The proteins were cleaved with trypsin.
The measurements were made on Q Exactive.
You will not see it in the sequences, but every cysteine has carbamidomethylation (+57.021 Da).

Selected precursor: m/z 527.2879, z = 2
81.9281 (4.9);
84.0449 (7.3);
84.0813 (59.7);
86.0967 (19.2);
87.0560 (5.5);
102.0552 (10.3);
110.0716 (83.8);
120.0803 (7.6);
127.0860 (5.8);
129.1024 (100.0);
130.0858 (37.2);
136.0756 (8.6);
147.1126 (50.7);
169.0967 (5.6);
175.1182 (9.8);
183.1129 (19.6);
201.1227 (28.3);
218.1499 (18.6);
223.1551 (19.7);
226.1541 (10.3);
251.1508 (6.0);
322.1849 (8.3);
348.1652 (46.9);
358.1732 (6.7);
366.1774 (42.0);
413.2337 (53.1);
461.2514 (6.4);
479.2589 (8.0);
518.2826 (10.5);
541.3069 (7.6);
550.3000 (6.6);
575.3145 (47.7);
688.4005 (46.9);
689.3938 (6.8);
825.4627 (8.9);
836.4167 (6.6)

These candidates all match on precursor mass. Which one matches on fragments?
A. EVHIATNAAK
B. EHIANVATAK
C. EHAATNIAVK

The answer is EVHIATNAAK, option A. Count of matched b and y ions: 10 for A, 3 for B and 1 for C.

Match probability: 99%
Peak identities: [(84.0449, "immonium E-H2O"), (84.0813, "immonium K-NH3"), (86.0967, "immonium L/I"), (87.0560, "immonium N"), (102.0552, "a1"), (110.0716, "immonium H"), (129.1024, "y1-H2O"), (130.0858, "y1-NH3"), (147.1126, "y1"), (201.1227, "a2"), (218.1499, "y2"), (223.1551, "internal-HI-CO"), (251.1508, "internal-HI"), (322.1849, "internal-HIA"), (348.1652, "b3-H2O"), (358.1732, "internal-ATNA"), (366.1774, "b3"), (413.2337, "y8++"), (461.2514, "b4-H2O"), (479.2589, "b4"), (518.2826, "parent-H2O++"), (550.3000, "b5"), (575.3145, "y6"), (688.4005, "y7"), (825.4627, "y8"), (836.4167, "b8")]